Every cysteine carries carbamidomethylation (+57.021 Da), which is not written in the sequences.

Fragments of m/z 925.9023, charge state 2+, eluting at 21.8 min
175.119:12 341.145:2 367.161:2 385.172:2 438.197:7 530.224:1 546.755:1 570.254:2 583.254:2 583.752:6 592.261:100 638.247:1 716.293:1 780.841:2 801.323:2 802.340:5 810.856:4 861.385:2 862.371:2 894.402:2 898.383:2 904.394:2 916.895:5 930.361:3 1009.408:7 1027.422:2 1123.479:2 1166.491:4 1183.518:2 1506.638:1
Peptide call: ETPPGADPREYCTSDR
Certainty: 90%
Error: -0.0 ppm; Intensity explained: 84%; Bond coverage: 6 of 15; Order not shown by the fragments: P3-D7, P8-R9, Y11-D15
Annotated peaks: y1+ = 175.119; int. PGAD = 341.145; int. PPGAD = 438.197; y9-H2O++ = 583.254; y9-NH3++ = 583.752; y9++ = 592.261; y6+ = 801.323; y14-NH3++ = 802.340; y14++ = 810.856; y15++ = 861.385; parent-H2O++ = 916.895; y7+ = 930.361; y9-NH3+ = 1166.491; y9+ = 1183.518; y13-NH3+ = 1506.638

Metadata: Conditions of this sample: run type: standard. The technique used to fragment the peptides was HCD. These are synthetic peptides, not a digest.